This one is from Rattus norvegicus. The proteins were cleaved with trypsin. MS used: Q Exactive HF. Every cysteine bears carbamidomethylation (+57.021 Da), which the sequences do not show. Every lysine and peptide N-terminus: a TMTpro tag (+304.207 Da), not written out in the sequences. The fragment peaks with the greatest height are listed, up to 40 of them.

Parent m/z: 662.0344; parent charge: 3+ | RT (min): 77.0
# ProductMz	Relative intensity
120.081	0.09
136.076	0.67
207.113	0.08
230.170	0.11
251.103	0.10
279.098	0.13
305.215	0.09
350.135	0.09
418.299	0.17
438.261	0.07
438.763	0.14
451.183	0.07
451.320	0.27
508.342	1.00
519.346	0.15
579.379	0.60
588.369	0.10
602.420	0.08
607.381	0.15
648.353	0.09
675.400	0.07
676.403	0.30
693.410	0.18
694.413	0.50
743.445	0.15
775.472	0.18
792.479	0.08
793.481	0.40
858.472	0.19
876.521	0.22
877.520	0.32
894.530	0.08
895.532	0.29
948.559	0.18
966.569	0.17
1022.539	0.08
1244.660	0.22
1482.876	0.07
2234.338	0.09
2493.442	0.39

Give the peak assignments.
y2+ = 508.34, immonium Y = 136.08, y3+ = 579.38, y1+ = 451.32, b4+ = 693.41, b1+ = 418.30, b2+ = 519.35, b3-H2O+ = 588.37, cleaved tag = 305.22, AYD internal = 350.14, b5+ = 792.48, TAYD internal = 451.18, b4-H2O+ = 675.40

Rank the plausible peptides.
LTSSVTAYDYAGK (confidence 98%)

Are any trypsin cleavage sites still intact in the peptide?
No, none.